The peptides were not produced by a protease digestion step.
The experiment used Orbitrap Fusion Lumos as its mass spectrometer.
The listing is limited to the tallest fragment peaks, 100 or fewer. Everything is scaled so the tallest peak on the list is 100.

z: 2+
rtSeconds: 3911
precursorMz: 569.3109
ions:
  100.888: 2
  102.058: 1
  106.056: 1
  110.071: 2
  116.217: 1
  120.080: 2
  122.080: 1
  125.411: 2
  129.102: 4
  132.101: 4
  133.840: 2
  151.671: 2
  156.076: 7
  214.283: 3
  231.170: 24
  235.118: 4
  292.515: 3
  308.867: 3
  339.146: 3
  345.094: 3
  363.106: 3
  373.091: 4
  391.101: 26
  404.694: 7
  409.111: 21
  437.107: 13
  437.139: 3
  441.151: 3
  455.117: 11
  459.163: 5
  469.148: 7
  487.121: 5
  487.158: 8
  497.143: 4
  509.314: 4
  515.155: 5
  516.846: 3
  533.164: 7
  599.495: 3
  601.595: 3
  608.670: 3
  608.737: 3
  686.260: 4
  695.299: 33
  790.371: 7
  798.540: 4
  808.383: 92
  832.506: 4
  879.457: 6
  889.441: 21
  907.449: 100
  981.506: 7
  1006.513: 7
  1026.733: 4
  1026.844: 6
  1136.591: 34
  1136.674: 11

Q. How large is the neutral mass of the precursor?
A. 1136.607 Da, found by subtracting 1.00728 from the m/z and multiplying the difference by 2.

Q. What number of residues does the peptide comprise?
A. Its length is 10 residues.

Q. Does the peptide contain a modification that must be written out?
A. No modification to report.

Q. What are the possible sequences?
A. HPETTELVVL - 0.99

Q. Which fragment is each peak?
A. imm(H) at 110.071, y(1) at 132.101, y(2) at 231.170, b(2) at 235.118, b(6)-H2O 2+ at 339.146, b(7) 2+ at 404.694, b(6) at 695.299, b(7)-H2O at 790.371, b(7) at 808.383, a(8) at 879.457, b(8)-H2O at 889.441, b(8) at 907.449, b(9) at 1006.513

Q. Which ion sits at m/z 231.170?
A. The peak at m/z 231.170 is y(2): the last 2 residues (VL), charge 1+.

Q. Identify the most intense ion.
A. m/z 907.449 corresponds to b(8), i.e. the first 8 residues (HPETTELV), charge 1+.

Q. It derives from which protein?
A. Guanine nucleotide-binding protein-like 1 (GNL1, P36915), residues 533 to 542.